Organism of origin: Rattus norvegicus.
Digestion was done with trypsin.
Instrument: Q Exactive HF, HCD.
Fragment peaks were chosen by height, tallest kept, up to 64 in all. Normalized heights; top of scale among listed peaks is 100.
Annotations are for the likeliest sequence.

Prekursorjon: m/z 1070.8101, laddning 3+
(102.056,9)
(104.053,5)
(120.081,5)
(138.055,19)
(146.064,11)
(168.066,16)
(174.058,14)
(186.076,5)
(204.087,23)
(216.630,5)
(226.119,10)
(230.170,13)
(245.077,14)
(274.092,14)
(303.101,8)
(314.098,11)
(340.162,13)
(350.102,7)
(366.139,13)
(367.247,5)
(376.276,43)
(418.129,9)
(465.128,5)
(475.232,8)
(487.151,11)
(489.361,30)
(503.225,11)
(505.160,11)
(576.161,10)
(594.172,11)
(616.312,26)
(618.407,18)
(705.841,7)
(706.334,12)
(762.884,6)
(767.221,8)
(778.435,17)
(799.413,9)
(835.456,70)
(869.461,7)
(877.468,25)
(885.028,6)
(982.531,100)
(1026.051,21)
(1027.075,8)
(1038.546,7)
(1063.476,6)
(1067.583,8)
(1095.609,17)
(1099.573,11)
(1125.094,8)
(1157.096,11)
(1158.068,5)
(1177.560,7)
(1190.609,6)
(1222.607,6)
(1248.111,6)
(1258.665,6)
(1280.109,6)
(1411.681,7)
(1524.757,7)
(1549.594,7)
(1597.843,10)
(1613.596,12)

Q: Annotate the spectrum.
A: [(376.276, "y1 +K[TMT6plex]"), (489.361, "y2 +L"), (618.407, "y3 +E"), (778.435, "y4 +C[Carbamidomethyl]"), (835.456, "y5 +G"), (982.531, "y6 +F"), (1095.609, "y7 +L"), (1258.665, "y8 +Y"), (1597.843, "y11 +PQN"), (799.413, "y11 2+"), (877.468, "y12 2+ +R"), (1026.051, "y15 2+ +SPL"), (1099.573, "y16 2+ +M[Oxidation]"), (1157.096, "y17 2+ +D"), (1222.607, "y18 2+ +M"), (1280.109, "y19 2+ +D"), (174.058, "b1 +[Acetyl]-M"), (303.101, "b2 +E"), (418.129, "b3 +D"), (505.160, "b4 +S"), (767.221, "b6 +M[Oxidation]D"), (1613.596, "b13"), (1190.609, "y18-CH4SO 2+"), (1248.111, "y19-CH4SO 2+"), (487.151, "b4-H2O"), (1549.594, "b13-CH4SO"), (146.064, "a1"), (226.119, "internal-PQ"), (245.077, "internal-ED"), (340.162, "internal-PQN"), (350.102, "internal-DSM[Oxidation]"), (367.247, "internal-PLR"), (465.128, "internal-DSM[Oxidation]D"), (503.225, "internal-PQNY"), (616.312, "internal-PQNYL"), (102.056, "imm. E"), (104.053, "imm. M"), (120.081, "imm. F"), (230.170, "cleaved tag")]

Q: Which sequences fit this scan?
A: [Acetyl]-MEDSM[Oxidation]DMDM[Oxidation]SPLRPQNYLFGC[Carbamidomethyl]ELK[TMT6plex]
How sure: 95%
Not ruled out: -

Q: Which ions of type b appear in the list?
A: b1, b2, b3, b4, b6 and b13.